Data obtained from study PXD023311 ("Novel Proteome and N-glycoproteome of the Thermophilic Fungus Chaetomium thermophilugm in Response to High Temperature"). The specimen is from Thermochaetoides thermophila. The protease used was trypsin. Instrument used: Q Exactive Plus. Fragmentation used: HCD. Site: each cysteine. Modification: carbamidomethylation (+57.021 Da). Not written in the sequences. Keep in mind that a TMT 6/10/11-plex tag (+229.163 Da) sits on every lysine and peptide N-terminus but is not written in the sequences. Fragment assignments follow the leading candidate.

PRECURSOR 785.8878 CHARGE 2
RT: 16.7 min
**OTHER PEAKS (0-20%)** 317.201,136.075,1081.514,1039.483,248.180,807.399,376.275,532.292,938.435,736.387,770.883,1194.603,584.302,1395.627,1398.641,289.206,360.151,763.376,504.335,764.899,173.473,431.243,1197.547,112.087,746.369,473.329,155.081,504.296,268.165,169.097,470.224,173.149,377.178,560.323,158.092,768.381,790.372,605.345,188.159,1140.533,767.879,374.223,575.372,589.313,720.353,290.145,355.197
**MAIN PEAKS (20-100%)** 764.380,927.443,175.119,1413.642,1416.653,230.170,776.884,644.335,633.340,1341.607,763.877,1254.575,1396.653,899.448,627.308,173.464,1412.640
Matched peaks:
175.12 → y1
290.15 → y2
377.18 → y3
644.34 → y6
807.40 → y7
938.44 → y8
1039.48 → y9
1140.53 → y10
1197.55 → y11
1254.58 → y12
317.20 → b1
374.22 → b2
431.24 → b3
532.29 → b4
633.34 → b5
764.38 → b6
927.44 → b7
1081.51 → b9
1194.60 → b10
1396.65 → b12
158.09 → y1-NH3
360.15 → y3-NH3
627.31 → y6-NH3
790.37 → y7-NH3
746.37 → b6-H2O
289.21 → a1
504.30 → a4
605.35 → a5
736.39 → a6
899.45 → a7
776.88 → precursor-H2O^2+
155.08 → PG internal
268.17 → PGL internal
355.20 → PGLS internal
470.22 → PGLSD internal
112.09 → imm R-NH3
136.08 → imm Y
230.17 → intact tag
Matches:
1. SGGTTMYPGLSDR [very strong]
Modifications: only the fixed ones; Theoretical neutral mass: 1569.7660 Da; Mass error: -3.1 ppm; Bonds covered: 11 of 12; Protein: Actin (CTHT_0062070, G0SE15); Protein positions: 300-312; Organism: Chaetomium thermophilum; Peptide ends: one end was not made by the enzyme